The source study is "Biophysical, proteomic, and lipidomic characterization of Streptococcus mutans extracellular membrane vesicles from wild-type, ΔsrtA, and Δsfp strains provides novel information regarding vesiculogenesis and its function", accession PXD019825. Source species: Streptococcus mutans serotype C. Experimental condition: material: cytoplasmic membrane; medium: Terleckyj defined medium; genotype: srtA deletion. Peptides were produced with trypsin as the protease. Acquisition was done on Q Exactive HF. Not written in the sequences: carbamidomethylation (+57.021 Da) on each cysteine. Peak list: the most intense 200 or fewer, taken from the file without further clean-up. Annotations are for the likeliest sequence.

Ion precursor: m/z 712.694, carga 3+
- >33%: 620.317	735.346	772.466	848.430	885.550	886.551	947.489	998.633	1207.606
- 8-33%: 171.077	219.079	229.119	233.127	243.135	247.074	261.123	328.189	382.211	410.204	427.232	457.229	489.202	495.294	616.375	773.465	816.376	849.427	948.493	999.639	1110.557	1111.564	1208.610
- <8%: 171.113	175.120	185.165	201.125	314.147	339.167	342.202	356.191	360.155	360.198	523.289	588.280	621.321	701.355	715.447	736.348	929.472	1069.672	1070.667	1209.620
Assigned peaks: 175.120 y1 +R, 620.317 y5, 735.346 y6 +D, 848.430 y7 +I, 947.489 y8 +V, 1110.557 y9 +Y, 1207.606 y10 +P, 247.074 b2 +DM, 360.155 b3 +L, 489.202 b4 +E, 588.280 b5 +V, 701.355 b6 +L, 816.376 b7 +D, 929.472 b8 +I, 219.079 a2, 201.125 internal-EV-CO, 229.119 internal-EV, 233.127 internal-PY-CO, 243.135 internal-LE, 261.123 internal-PY, 328.189 internal-VLD, 342.202 internal-LEV, 457.229 internal-EVLD, 621.321 y5 13C, 736.348 y6 13C, 849.427 y7 13C, 948.493 y8 13C, 1111.564 y9 13C, 1208.610 y10 13C, 1209.620 y10 13C2
Proposed sequence: DMLEVLDIPYVIDTNMVR, confident
Modifications: none | Formula: C94H154N22O30S2 | Theoretical neutral mass: 2135.0643 Da | Intensity explained: 56% | Cleavages seen: 13 of 17 | Protein match: Histidine--tRNA ligase (hisS, Q8CWW2) | Residues the ladder does not order: D1-M2, T14-V17
Probably mixed in: LGANAILGVSIAVAR (2+), giving 171.113 b2, 356.191 b4, 427.232 b5, 616.375 y6, 715.447 y7, 772.466 y8, 885.550 y9, 998.633 y10, 1069.672 y11